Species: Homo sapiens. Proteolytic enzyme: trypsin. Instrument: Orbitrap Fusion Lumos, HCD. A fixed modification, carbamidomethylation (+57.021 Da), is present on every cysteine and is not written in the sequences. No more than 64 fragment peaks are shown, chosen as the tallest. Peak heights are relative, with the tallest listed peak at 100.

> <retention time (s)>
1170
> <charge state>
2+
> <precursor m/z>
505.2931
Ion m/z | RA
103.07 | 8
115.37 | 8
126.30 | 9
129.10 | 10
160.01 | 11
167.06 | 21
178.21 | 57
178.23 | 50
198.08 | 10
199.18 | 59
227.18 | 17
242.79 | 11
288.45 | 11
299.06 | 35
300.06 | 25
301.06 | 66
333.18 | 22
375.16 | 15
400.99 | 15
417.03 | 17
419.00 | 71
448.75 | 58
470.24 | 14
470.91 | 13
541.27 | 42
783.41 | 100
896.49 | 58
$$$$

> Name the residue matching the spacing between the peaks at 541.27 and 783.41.
Observed difference: 242.14. Matching residue: lysine (K) with a diglycine remnant of ubiquitin. Residue mass: 242.14.

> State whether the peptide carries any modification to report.
Yes. Modification entry: a diglycine remnant of ubiquitin on K3.

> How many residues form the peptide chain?
It has 8 residues.

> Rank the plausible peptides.
1) ILK(gg)AHGEK | 99%

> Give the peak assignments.
129.10 is y1-H2O+; 199.18 is a2+; 227.18 is b2+; 333.18 is y3+; 448.75 is y7++; 470.24 is y4+; 541.27 is y5+; 783.41 is y6+; 896.49 is y7+